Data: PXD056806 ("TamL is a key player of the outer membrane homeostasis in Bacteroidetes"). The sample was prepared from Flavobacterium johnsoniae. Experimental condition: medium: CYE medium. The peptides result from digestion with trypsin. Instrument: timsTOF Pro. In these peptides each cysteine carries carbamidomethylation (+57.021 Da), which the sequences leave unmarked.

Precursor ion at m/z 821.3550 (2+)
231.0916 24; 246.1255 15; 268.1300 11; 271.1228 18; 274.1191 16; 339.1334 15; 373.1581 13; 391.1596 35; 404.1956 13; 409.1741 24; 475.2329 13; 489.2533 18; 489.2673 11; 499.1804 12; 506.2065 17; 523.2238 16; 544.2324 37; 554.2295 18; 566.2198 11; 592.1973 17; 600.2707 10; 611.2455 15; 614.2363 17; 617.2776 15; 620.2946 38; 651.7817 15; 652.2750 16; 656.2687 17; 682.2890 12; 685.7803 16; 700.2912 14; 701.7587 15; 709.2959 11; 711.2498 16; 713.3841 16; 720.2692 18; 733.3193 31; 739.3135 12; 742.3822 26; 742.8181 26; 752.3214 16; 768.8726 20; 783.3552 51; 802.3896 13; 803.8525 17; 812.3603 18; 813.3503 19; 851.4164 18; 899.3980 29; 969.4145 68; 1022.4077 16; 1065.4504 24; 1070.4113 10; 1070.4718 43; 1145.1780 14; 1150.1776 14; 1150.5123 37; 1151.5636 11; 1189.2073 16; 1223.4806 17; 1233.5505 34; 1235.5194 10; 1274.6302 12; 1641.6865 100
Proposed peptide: ASYSYTADYMWQR
ID confidence: almost certain
Mods: none
Chemical formula: C74H100N18O23S
Calculated mass: 1640.6929 Da
Error: +1.5 ppm
Backbone bonds with an ion: 6 of 12
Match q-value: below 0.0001
Peak assignments:
* 1641.6865 = parent+
* 969.4145 = y7+
* 783.3552 = y5+
* 1070.4718 = y8+
* 620.2946 = y4+
* 391.1596 = b4-H2O+
* 1233.5505 = y9+
* 733.3193 = y11-H2O++
* 409.1741 = b4+
* 554.2295 = b5-H2O+
* 812.3603 = parent-H2O++
* 489.2533 = y3+
* 1022.4077 = b9+
* 652.2750 = y10-NH3++
* 617.2776 = y9++
* 651.7817 = y10-H2O++